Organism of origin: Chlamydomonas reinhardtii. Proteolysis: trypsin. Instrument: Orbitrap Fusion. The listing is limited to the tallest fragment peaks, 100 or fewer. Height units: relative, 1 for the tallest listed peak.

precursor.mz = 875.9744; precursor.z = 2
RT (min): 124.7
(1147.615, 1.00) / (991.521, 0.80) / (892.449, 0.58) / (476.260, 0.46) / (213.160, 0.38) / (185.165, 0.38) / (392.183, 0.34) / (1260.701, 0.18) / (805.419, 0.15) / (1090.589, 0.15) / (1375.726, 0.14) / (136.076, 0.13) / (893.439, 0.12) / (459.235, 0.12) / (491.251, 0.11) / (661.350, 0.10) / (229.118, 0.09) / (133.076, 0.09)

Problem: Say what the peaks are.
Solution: 476.260 y4+; 805.419 y7+; 892.449 y8+; 991.521 y9+; 1090.589 y10+; 1147.615 y11+; 1260.701 y12+; 1375.726 y13+; 213.160 b2+; 491.251 b4+; 661.350 b6+; 459.235 y4-NH3+; 185.165 a2+; 229.118 int DL; 392.183 int LYD; 136.076 Imm-Y

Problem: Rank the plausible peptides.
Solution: VLYDLGVVSTVEPFGR
Certainty: 99%

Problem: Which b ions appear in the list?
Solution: b2, b4 and b6.

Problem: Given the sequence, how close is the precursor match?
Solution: The expected m/z is 875.9723, making the error +2.3 ppm.

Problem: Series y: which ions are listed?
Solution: y4, y7, y8, y9, y10, y11, y12 and y13.